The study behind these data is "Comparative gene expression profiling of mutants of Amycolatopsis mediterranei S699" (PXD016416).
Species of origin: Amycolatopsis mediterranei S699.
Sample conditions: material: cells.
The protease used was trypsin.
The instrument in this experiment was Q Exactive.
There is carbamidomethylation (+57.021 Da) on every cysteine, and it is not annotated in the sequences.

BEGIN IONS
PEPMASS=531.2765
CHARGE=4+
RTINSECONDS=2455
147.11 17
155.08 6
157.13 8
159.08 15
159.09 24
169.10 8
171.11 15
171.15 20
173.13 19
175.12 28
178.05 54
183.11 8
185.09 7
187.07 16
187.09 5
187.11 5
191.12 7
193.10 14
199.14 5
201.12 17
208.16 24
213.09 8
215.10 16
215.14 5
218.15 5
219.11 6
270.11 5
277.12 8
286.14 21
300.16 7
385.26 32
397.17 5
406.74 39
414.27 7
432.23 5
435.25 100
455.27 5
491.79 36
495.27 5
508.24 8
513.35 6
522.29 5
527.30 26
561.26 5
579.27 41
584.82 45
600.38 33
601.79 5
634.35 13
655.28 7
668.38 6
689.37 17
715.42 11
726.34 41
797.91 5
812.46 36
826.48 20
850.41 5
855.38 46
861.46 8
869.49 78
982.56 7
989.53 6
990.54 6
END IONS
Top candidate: KYTDAFEVDALGPDSKPIR (99%)
Elemental formula: C95H148N24O31; Intensity explained: 69%; Cleavages seen: 14 of 18; Protein: Proline--tRNA ligase (proS, A0A9R0U7E2); Organism: Amycolatopsis mediterranei; Order taken from the database: K1-D4, P17-I18
Ion assignments: 175.12 is y_1, 385.26 is y_3, 513.35 is y_4, 600.38 is y_5, 715.42 is y_6, 812.46 is y_7, 406.74 is y_7++, 869.49 is y_8, 435.25 is y_8++, 982.56 is y_9, 491.79 is y_9++, 527.30 is y_10++, 584.82 is y_11++, 634.35 is y_12++, 508.24 is b_4, 579.27 is b_5, 726.34 is b_6, 855.38 is b_7, 561.26 is b_5-H2O, 155.08 is int(GP), 159.08 is int(DA-CO), 171.11 is int(LG), 185.09 is int(PD-CO), 187.07 is int(DA), 187.11 is int(VD-CO), 191.12 is int(AF-CO), 213.09 is int(PD), 215.10 is int(VD), 219.11 is int(AF), 270.11 is int(GPD), 277.12 is int(FE), 286.14 is int(VDA), 300.16 is int(DAL)